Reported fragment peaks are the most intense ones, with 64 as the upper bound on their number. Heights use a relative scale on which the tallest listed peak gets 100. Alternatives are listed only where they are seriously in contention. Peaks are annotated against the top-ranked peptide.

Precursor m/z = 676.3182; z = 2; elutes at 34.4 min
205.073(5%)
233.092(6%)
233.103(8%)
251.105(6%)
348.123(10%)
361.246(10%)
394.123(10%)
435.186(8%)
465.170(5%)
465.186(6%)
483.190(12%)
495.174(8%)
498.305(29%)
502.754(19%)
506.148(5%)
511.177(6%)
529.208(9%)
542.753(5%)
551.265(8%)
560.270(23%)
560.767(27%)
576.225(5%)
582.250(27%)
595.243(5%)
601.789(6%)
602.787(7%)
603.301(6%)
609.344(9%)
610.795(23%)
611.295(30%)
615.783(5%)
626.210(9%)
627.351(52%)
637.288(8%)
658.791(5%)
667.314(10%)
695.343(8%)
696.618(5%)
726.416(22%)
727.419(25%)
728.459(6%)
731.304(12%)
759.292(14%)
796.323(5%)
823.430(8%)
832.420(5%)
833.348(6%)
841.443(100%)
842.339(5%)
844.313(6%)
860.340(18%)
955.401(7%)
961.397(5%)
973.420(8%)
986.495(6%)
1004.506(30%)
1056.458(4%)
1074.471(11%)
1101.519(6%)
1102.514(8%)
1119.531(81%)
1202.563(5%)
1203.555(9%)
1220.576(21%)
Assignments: 348.12 b3, 361.25 y3, 394.12 int N(+0.98)YD, 495.17 int TN(+0.98)YD, 498.31 y4, 502.75 y8 2+, 551.27 y9-H2O 2+, 560.27 y9 2+, 560.77 y9 2+ isotope, 601.79 y10-H2O 2+, 610.80 y10 2+, 611.30 y10 2+ isotope, 626.21 b5, 627.35 y5, 667.31 parent-H2O 2+, 726.42 y6, 823.43 y7-H2O, 841.44 y7, 986.50 y8-H2O, 1004.51 y8, 1101.52 y9-H2O, 1102.51 y9-NH3, 1119.53 y9, 1202.56 y10-H2O, 1203.56 y10-NH3, 1220.58 y10
Leading candidate: MTN(+0.98)YDVEHTIK
Confidence: very high, 99%
Next best: none found
Bond coverage: 8 of 10 | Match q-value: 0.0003 | Protein: Annexin A6 (ANXA6, P08133) | Protein positions: 569-579 | Protein's organism: Homo sapiens | Precursor neutral mass: 1350.622 Da

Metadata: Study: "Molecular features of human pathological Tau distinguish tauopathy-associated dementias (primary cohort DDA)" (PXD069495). organism=Homo sapiens. Recorded for this sample: material: cerebral cortex; clinical group: Alzheimer disease; extract: sarkosyl-insoluble fraction. The protease used was trypsin. MS instrument: timsTOF Pro.